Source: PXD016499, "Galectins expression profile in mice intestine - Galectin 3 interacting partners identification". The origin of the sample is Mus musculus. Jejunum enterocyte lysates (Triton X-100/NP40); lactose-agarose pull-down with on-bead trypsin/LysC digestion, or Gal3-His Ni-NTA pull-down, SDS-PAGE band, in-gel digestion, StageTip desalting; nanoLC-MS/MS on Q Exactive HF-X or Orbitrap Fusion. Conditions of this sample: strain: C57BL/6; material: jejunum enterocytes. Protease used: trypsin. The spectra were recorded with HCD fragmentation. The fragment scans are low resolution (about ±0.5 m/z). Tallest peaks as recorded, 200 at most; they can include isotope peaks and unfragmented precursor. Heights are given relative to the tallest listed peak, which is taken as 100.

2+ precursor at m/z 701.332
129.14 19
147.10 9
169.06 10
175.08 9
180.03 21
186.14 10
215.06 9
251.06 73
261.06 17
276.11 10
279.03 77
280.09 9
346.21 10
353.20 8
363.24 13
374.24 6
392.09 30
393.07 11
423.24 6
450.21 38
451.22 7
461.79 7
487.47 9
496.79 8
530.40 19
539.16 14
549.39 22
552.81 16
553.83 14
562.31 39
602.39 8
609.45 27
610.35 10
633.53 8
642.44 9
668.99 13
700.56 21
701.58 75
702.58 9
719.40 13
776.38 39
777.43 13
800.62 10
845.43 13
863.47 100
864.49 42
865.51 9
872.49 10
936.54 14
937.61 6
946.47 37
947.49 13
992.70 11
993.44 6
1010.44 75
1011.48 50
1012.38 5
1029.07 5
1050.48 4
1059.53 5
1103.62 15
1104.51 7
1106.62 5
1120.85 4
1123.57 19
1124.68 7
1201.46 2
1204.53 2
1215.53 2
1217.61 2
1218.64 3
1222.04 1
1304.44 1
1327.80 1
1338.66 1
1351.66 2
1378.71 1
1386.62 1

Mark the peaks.
- 147.10: y(1)+ +K
- 276.11: y(2)+ +E
- 363.24: y(3)+ +S
- 450.21: y(4)+ +S
- 549.39: y(5)+ +V
- 719.40: y(7)+ +GL
- 776.38: y(8)+ +G
- 863.47: y(9)+ +S
- 1010.44: y(10)+ +M(ox)
- 1123.57: y(11)+ +I
- 562.31: y(11)++
- 279.03: b(2)+ +DY
- 392.09: b(3)+ +I
- 539.16: b(4)+ +M(ox)
- 129.14: y(1)-H2O+
- 346.21: y(3)-NH3+
- 845.43: y(9)-H2O+
- 423.24: y(9)-H2O++
- 993.44: y(10)-NH3+
- 496.79: y(10)-H2O++
- 1106.62: y(11)-NH3+
- 261.06: b(2)-H2O+
- 374.24: b(3)-H2O+
- 251.06: a(2)+
- 393.07: b(3)+ M+1
- 451.22: y(4)+ M+1
- 777.43: y(8)+ M+1
- 864.49: y(9)+ M+1
- 1011.48: y(10)+ M+1
- 1124.68: y(11)+ M+1

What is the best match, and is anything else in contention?
#1 DYIM(ox)SGGLVSSEK [confident]

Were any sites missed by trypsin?
None present.

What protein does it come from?
2-acylglycerol O-acyltransferase 2 (Mogat2, Q80W94), residues 153 to 165.

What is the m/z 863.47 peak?
The peak at m/z 863.47 belongs to y(9)+, i.e. the last 9 residues (SGGLVSSEK), charge 1+.